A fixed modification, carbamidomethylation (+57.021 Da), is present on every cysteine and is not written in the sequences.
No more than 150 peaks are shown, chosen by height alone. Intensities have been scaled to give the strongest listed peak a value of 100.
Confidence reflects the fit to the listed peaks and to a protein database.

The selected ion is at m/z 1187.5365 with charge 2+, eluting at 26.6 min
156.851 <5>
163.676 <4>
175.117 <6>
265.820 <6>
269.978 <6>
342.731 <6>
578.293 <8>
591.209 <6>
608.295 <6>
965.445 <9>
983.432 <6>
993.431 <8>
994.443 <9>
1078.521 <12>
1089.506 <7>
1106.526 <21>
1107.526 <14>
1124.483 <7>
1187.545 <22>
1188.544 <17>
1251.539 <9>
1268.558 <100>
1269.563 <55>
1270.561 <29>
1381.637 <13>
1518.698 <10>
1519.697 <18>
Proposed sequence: KASAGYYDHLPTSGNM[+31.9898]AGQAFR [0.35]
Observed mass: 2373.058 Da
Matched peaks:
175.117,y1
578.293,b6
965.445,a9
983.432,y9
993.431,b9
994.443,b9 13C
1078.521,a10
1089.506,b10-NH3
1106.526,b10
1107.526,b10 13C
1187.545,precursor++
1251.539,y12-NH3
1268.558,y12
1269.563,y12 13C
1270.561,y12 13C2
1381.637,y13
1518.698,y14
1519.697,y14 13C

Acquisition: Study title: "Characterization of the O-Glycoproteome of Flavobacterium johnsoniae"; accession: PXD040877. The sample was prepared from Flavobacterium johnsoniae UW101. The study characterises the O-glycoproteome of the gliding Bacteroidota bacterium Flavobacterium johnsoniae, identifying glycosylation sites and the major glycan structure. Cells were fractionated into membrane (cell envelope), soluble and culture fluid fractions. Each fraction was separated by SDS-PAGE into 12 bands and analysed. Sample conditions: strain: UW101; material: soluble fraction; extract: SDS-PAGE gel bands, trypsin digest. For digestion, trypsin was used. The experiment used Orbitrap Fusion Lumos as its mass spectrometer.